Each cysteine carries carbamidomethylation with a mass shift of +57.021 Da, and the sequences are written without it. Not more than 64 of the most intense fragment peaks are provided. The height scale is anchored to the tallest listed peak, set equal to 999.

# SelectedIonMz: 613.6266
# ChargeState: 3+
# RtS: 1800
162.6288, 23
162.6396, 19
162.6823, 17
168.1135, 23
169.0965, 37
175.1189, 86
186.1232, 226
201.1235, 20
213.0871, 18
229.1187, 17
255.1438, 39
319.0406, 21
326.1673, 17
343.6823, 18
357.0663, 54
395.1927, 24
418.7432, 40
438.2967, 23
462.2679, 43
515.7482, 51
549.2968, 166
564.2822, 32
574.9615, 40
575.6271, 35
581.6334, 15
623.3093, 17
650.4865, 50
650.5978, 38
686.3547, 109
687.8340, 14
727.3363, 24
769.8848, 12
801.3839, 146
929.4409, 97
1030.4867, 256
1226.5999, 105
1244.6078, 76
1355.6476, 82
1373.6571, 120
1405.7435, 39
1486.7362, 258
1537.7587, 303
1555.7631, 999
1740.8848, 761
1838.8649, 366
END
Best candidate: GKS(ph)LETLTQDHSSTVR
Certainty: likely, 75%
Next best: GKSLET(ph)LTQDHSSTVR, long shot, 25%
Positional isomers that this scan does not fully resolve.
Fragment annotation for the leading candidate:
y14-H3PO4: 1555.7631
parent: 1838.8649
y13: 1486.7362
y9: 1030.4867
b2: 186.1232
y5: 549.2968
y7: 801.3839
y12: 1373.6571
y6: 686.3547
y11-H2O: 1226.5999
y8: 929.4409
y1: 175.1189
y12-H2O: 1355.6476
y11: 1244.6078
y9 2+: 515.7482
y4: 462.2679
b3-H3PO4: 255.1438
b2-NH3: 169.0965
b2-H2O: 168.1135
int. TV: 201.1235
y6 2+: 343.6823

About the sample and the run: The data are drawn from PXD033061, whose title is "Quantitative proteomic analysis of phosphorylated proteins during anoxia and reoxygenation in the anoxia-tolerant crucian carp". The sample was taken from Carassius carassius. Digestion: trypsin. Spectrometer: Q Exactive.